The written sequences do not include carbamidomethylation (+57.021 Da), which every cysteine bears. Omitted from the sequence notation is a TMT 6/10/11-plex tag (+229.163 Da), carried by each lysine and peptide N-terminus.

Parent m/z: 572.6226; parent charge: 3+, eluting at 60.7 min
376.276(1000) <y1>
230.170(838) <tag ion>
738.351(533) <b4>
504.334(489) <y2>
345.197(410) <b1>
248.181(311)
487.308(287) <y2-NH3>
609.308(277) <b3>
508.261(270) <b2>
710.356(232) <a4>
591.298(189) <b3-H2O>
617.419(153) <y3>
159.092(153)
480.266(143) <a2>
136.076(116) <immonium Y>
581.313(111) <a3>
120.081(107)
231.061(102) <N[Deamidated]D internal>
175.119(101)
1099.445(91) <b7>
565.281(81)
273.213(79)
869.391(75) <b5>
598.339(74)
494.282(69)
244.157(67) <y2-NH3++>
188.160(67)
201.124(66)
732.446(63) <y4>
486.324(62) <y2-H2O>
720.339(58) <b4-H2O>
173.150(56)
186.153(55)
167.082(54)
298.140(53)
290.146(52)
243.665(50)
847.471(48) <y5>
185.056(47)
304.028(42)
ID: DYTEMN[Deamidated]DLQK (confidence 0.99)
Elemental formula: C68[13C]8H120N14[15N]2O26S
Intensity explained: 79%

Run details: Sample source (organism): Mus musculus. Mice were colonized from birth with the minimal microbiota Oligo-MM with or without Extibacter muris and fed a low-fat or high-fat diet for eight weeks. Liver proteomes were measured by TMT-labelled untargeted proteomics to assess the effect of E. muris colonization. Sample conditions: material: liver. The digestion used trypsin. Tandem mass spectra were obtained on Q Exactive HF.